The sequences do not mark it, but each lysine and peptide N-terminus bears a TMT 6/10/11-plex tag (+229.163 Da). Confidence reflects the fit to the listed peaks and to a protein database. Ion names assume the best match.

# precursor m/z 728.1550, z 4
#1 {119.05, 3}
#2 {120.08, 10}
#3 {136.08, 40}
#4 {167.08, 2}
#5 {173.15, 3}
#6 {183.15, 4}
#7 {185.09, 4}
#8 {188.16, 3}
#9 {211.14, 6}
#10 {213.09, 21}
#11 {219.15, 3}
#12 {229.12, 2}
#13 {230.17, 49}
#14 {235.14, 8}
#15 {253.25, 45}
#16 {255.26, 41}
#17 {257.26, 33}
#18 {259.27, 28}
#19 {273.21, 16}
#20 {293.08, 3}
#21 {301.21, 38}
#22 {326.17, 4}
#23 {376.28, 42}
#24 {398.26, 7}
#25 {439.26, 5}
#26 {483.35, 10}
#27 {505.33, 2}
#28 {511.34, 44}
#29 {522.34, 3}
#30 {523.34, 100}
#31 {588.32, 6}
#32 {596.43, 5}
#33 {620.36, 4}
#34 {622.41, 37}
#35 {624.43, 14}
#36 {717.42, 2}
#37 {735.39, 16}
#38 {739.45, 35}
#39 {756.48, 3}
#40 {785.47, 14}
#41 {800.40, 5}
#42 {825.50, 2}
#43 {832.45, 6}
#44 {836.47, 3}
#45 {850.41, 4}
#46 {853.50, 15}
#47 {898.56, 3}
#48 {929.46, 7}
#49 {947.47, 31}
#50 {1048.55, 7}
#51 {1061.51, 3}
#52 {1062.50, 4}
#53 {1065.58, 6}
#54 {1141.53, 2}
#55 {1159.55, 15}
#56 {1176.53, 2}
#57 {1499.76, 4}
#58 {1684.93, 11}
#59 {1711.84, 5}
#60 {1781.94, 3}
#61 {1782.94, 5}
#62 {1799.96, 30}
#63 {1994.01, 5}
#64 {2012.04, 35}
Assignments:
y1 376.28
y2 523.34
y3 622.41
y4 785.47
y5 898.56
b1 301.21
b2 398.26
b3 511.34
b4 624.43
b5 739.45
b6 853.50
b8 1065.58
b11 1684.93
b12 1799.96
b14 2012.04
y2-18 505.33
b6-17 836.47
b8-17 1048.55
b12-18 1781.94
b12-17 1782.94
b14-18 1994.01
a1 273.21
a3 483.35
a4 596.43
a6 825.50
PL-28 internal 183.15
PD-28 internal 185.09
PL internal 211.14
PD internal 213.09
ID internal 229.12
PDL internal 326.17
PLID internal 439.26
KDD internal 588.32
DFK internal 620.36
DFKD internal 735.39
PDFKDD internal 947.47
Imm-F 120.08
Imm-Y 136.08
tag ion 230.17
Hits:
1. APLIDNPDFKDDPDLYVFK: 99%
Calculated mass: 2908.5831 Da
Explained intensity: 74%
Bonds covered: 14 of 18
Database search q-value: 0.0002
Taxon: Pisum sativum
Precursor neutral mass: 2908.591 Da
Residues the ladder does not order: P7-D8, F9-D11, P13-D14

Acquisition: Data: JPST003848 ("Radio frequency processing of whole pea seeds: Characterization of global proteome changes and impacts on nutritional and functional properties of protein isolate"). Species sampled: Lathyrus oleraceus subsp. oleraceus. Recorded for this sample: material: seed protein isolate. The enzyme used for digestion was trypsin. Data were collected on Q Exactive.